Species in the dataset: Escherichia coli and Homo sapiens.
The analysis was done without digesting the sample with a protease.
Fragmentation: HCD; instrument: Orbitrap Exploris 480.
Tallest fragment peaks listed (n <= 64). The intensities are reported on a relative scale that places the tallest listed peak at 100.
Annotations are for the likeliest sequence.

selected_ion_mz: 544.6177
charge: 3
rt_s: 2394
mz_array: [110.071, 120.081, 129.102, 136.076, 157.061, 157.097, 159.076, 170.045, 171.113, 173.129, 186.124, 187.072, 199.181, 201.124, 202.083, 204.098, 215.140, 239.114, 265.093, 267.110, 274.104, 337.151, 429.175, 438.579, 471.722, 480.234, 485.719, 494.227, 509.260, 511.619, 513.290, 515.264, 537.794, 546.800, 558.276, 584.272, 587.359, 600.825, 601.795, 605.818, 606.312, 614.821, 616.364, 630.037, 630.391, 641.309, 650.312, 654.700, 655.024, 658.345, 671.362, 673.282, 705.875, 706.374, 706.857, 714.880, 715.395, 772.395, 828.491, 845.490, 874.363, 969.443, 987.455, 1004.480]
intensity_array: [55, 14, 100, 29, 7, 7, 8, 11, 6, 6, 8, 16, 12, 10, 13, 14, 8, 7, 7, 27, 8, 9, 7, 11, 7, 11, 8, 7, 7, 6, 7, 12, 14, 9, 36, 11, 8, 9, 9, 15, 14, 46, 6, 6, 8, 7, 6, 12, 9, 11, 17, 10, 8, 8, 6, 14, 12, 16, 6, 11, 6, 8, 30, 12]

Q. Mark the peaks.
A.
y2 204.098
y10++ 537.794
b2 267.110
b5++ 337.151
b7 874.363
b8 987.455
b8++ 494.227
b10++ 614.821
b11++ 671.362
b12++ 714.880
y2-NH3 187.072
y3-NH3 274.104
y8-NH3 828.491
b7-NH3++ 429.175
b8-H2O 969.443
b8-NH3++ 485.719
b10-H2O++ 605.818
b10-NH3++ 606.312
b12-H2O++ 705.875
a2 239.114
int SL-CO 173.129
int SL 201.124
int NS 202.083
imm H 110.071
imm Y 136.076
b12-H2O++ iso1 706.374

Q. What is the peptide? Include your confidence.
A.
- HEKYDNSLKIISNA: 99%

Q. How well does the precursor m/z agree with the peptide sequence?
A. The theoretical m/z is 544.6178, which gives an error of -0.1 ppm.

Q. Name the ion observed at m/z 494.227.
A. Ion b8++ is the peak at m/z 494.227: the first 8 residues (HEKYDNSL), charge 2+.

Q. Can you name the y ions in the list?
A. y2 and y10.

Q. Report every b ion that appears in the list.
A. b2, b5, b7, b8, b10, b11 and b12.